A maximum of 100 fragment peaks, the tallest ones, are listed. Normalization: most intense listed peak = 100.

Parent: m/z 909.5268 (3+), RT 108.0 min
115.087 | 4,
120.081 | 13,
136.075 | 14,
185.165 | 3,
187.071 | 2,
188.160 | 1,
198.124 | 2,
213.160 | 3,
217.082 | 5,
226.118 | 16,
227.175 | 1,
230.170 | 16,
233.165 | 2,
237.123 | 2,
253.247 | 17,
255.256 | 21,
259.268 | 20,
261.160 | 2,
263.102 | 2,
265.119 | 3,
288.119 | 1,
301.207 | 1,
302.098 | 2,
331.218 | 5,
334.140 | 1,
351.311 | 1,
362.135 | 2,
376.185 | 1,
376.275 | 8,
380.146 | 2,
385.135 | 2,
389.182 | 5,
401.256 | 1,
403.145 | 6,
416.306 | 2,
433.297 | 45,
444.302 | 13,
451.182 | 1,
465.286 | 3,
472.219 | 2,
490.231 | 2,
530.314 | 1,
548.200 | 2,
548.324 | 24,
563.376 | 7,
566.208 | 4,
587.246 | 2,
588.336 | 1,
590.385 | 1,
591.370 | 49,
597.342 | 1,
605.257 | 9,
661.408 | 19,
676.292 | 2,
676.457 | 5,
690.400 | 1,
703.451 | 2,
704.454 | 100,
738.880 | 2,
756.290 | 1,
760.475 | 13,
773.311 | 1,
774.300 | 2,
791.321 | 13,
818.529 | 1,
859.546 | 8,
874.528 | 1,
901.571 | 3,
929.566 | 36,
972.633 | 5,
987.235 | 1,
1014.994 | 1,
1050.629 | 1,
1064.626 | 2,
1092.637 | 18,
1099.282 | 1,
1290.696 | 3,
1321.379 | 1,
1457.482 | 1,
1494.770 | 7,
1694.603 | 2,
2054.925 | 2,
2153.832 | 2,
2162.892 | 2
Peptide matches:
* [TMT6plex]-TLFLPQYTDADFILVVLS[Formyl]GK[TMT6plex] | 0.45
* [TMT6plex]-TIFLPQYTDADFILVVLS[Formyl]GK[TMT6plex] | 0.45
Mass alone cannot separate the I and L versions.
Measured neutral mass: 2725.559 Da
Ion assignments, taking the likeliest candidate:
m/z 120.08: imm(F)
m/z 136.08: imm(Y)
m/z 185.17: internal LV-CO
m/z 187.07: internal DA
m/z 198.12: internal PQ-CO
m/z 213.16: internal LV
m/z 217.08: internal TD
m/z 226.12: internal PQ
m/z 227.18: internal IL
m/z 230.17: whole tag
m/z 233.17: internal LF-CO
m/z 237.12: internal YT-CO
m/z 261.16: internal LF
m/z 263.10: internal DF
m/z 265.12: internal YT
m/z 288.12: internal TDA
m/z 302.10: internal DAD
m/z 331.22: b1
m/z 334.14: internal ADF
m/z 362.14: internal YTD-H2O
m/z 376.19: internal DFI
m/z 376.28: y1
m/z 380.15: internal YTD
m/z 389.18: internal PQY
m/z 403.15: internal TDAD
m/z 416.31: a2
m/z 433.30: y2
m/z 444.30: b2
m/z 451.18: internal YTDA
m/z 490.23: internal PQYT
m/z 530.31: y3-H2O
m/z 548.32: y3
m/z 563.38: a3
m/z 591.37: b3
m/z 605.26: internal PQYTD
m/z 661.41: y4
m/z 676.29: internal PQYTDA
m/z 676.46: a4
m/z 704.45: b4
m/z 760.48: y5
m/z 859.55: y6
m/z 901.57: a6
m/z 929.57: b6
m/z 972.63: y7
m/z 1092.64: b7
m/z 1290.70: b9-H2O
m/z 1494.77: b11

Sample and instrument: The sample analysed here came from Lathyrus oleraceus subsp. oleraceus. Yellow pea seeds were treated with radio frequency processing and the protein isolate was analysed by TMT-labelled global proteomics. Runs are fractions of two TMT plexes; the mixed conditions are labelled within each run. Sample details: material: seed protein isolate. The proteins underwent trypsin digestion. Source instrument: Q Exactive.